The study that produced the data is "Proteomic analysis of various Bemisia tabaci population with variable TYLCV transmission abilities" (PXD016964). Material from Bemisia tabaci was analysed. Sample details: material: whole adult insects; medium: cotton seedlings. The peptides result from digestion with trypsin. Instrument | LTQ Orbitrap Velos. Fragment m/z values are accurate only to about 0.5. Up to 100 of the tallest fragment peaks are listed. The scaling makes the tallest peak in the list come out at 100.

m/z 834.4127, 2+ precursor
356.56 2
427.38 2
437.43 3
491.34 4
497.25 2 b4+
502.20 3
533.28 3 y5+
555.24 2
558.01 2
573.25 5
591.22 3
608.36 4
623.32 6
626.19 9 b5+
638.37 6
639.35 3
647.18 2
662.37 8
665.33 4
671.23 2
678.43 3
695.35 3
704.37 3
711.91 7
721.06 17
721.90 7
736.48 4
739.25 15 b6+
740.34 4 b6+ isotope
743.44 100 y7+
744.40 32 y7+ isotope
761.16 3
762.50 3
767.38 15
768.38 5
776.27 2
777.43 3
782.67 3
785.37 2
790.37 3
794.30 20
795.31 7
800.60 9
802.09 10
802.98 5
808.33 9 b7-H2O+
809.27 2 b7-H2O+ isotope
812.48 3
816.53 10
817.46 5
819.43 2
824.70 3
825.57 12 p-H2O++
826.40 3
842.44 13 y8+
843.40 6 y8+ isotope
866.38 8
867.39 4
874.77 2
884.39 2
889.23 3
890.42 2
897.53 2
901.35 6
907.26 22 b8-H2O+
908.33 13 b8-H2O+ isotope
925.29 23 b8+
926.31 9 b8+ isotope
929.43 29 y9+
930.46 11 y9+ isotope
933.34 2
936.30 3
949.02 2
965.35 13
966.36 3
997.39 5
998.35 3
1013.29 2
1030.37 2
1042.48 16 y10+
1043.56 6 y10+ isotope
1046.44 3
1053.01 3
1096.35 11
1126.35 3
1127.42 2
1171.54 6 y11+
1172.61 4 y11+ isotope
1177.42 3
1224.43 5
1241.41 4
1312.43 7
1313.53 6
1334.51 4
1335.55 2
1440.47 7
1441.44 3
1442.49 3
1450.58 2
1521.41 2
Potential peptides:
  M(+15.99)ADYELSVPLSSLAR - 90%
Modifications: oxidation on M1
Chemical formula: C72H118N18O25S
Theoretical neutral mass: 1666.8236 Da
Matched intensity: 49%
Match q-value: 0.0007
Protein match: Myosin tail domain-containing protein (BEMITA_LOCUS10627, A0A9P0ADE7)
Protein's organism: Bemisia tabaci
Order not fixed by the main ion series: M1-Y4, P9-L10, S11-R15